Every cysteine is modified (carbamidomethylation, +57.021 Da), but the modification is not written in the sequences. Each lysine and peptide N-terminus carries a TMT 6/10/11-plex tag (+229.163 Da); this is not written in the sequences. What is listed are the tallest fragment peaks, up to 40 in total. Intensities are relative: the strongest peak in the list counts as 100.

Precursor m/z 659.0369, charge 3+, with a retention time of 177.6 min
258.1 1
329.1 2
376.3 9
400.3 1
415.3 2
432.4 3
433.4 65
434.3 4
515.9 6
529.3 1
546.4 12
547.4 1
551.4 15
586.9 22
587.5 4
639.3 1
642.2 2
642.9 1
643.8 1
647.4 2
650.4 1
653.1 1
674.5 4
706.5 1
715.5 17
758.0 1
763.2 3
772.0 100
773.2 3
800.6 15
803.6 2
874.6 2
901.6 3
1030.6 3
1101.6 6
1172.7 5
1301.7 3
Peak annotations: y(1) +K at 376.3 | y(2) +G at 433.4 | y(3) +L at 546.4 | y(4) +Q at 674.5 | y(5) +E at 803.6 | y(6) +A at 874.6 | b(3) +MLI at 587.5 | b(6) +DAQ at 901.6 | b(7) +E at 1030.6 | b(7)²⁺ at 515.9 | b(8) +A at 1101.6 | b(8)²⁺ at 551.4 | b(9) +A at 1172.7 | b(9)²⁺ at 586.9 | b(10) +E at 1301.7 | b(11)²⁺ +Q at 715.5 | b(12)²⁺ +L at 772.0 | b(13)²⁺ +G at 800.6 | y(2)-H2O at 415.3 | b(12)-H2O²⁺ at 763.2 | y(2)+i at 434.3 | y(3)+i at 547.4
Possible sequences:
1. MLIDAQEAAEQLGK [almost certain, 99%]
Mods: only the fixed ones
Formula: C80[13C]8H149N19[15N]2O27S
Calculated monoisotopic mass: 1974.0862 Da
Precursor error: +1.4 ppm
Explained intensity: 93%
Bonds covered: 9 of 13
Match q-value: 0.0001
Protein: Isoform 4 of Rap1 GTPase-GDP dissociation stimulator 1 (RAP1GDS1, P52306-4)
Neutral mass: 1974.089 Da
Stretches of unproven order: M1-I3, D4-Q6

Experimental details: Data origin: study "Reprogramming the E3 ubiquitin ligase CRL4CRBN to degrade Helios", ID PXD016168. The sample originates from Homo sapiens. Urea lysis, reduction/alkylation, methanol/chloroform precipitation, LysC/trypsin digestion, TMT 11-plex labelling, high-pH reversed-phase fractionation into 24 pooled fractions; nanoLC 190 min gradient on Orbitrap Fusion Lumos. Proteolysis: trypsin. Recorded with CID fragmentation (instrument: Orbitrap Fusion Lumos). Fragments were measured at unit resolution, so match them within 0.5 m/z.